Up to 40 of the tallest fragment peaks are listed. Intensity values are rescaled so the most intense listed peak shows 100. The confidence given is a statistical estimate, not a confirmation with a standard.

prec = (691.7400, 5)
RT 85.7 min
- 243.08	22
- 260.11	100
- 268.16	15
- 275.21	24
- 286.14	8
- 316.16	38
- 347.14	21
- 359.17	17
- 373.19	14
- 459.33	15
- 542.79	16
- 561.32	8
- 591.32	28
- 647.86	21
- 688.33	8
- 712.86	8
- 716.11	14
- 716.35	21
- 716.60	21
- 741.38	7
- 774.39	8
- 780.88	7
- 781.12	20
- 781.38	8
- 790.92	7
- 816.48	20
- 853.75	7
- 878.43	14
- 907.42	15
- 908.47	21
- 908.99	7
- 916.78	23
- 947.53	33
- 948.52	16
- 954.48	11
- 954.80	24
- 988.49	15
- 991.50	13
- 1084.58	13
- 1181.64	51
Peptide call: FSVC(cam)VLGDQQHC(cam)DEAKAVDIPHMDIEALKK at M+1
How sure: 0.90
Modified residues: carbamidomethylation on C4 and carbamidomethylation on C12
Matched intensity: 62%
Bonds covered: 10 of 29
From protein: Large ribosomal subunit protein uL1 (RPL10A, P62906)
Taxon: Homo sapiens
Residues the ladder does not order: F1-V5, G7-D8, Q9-D19, D24-E26, A27-L28
Interpreted peaks: internal VC(cam) at 260.11, y2 at 275.21, internal LGD at 286.14, b3-H2O at 316.16, internal SVC(cam) at 347.14, internal VC(cam)V at 359.17, internal C(cam)VL at 373.19, y4 at 459.33, y9(2+) at 542.79, y10(2+) at 591.32, y11(2+) at 647.86, y7 at 816.48, b8 at 878.43, y24(3+) at 916.78, y8 at 947.53, y25(3+) at 954.48, y9 at 1084.58, y10 at 1181.64

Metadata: Material from Homo sapiens was analysed. Sample conditions: material: cultured cells; fraction: HILIC fraction 14. Digestion was done with trypsin. Ions fragmented via HCD.